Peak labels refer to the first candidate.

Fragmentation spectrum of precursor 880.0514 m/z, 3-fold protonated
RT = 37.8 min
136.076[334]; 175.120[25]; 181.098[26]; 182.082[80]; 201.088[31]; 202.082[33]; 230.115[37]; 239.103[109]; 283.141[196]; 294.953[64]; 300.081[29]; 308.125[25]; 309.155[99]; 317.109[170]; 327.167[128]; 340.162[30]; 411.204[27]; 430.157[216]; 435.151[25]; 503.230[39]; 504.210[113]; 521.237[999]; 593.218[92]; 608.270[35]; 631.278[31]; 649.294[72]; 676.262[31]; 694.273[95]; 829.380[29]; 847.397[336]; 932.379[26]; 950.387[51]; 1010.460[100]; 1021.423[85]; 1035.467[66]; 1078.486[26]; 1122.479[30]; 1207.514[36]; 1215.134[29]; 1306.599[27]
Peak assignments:
ion	m/z
y1 +Y	182.082
y2 +G	239.103
y5 +PGQ	521.237
y6 +Q	649.294
y8 +PT	847.397
y9 +Y	1010.460
b2 +[+42.0106]-AS	201.088
b4 +ND	430.157
b5 +Y	593.218
b6 +T	694.273
b8 +QQ	950.387
b9 +A	1021.423
b10 +T	1122.479
y5-17	504.210
y8-18	829.380
b6-18	676.262
b8-18	932.379
int(SN)	202.082
int(TQ)	230.115
int(QPG)	283.141
int(SYG)	308.125
int(PTQ-18)	309.155
int(SND)	317.109
int(PTQ)	327.167
int(PGQG)	340.162
immonium Y	136.076
Top hit: [+42.0106]-ASNDYTQQATQSYGAYPTQPGQGY (firm)
Molecular formula: C114H160N30O43
Monoisotopic mass: 2637.1256 Da
Precursor error: +2.6 ppm
Intensity explained: 88%
Protein's organism: Homo sapiens
Neutral mass: 2637.132 Da

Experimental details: Sample from Homo sapiens. Fragmentation: HCD.